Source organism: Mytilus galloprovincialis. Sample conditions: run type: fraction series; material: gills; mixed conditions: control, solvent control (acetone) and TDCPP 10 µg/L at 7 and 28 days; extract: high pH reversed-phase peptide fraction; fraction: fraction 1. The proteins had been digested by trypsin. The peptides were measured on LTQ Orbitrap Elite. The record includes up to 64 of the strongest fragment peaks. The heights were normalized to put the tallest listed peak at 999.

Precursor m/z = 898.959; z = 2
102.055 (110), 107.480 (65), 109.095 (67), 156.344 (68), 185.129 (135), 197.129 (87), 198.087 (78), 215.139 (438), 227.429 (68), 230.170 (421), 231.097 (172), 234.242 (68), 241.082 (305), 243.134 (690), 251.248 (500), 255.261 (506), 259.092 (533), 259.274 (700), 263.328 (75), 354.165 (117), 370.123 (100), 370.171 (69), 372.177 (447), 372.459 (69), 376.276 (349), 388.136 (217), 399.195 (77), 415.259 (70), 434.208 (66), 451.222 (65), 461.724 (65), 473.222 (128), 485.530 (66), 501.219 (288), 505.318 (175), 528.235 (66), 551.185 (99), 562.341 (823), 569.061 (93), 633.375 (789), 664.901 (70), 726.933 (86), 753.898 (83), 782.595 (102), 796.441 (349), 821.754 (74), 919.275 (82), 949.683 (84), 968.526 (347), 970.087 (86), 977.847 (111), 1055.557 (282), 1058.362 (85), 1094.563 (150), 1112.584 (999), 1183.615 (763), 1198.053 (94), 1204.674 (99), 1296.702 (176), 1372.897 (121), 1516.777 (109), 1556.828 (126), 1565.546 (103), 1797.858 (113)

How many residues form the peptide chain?
15 amino acid residues.

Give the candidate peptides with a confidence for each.
IEEELAGSATYAGEK(tmt)
Confidence in the match: secure, 99%

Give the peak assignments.
376.276 y1 | 505.318 y2 | 562.341 y3 | 633.375 y4 | 796.441 y5 | 968.526 y7 | 1055.557 y8 | 1112.584 y9 | 1183.615 y10 | 1296.702 y11 | 243.134 b2 | 372.177 b3 | 501.219 b4 | 1094.563 y9-H2O | 354.165 b3-H2O | 215.139 a2 | 473.222 a4 | 185.129 internal LA | 231.097 internal EE-CO | 241.082 internal EE-H2O | 259.092 internal EE | 370.123 internal EEE-H2O | 388.136 internal EEE | 102.055 immonium E | 230.170 whole tag

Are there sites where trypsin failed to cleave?
No, none.

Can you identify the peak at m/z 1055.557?
It is y8 at m/z 1055.557: the last 8 residues (SATYAGEK), charge 1+.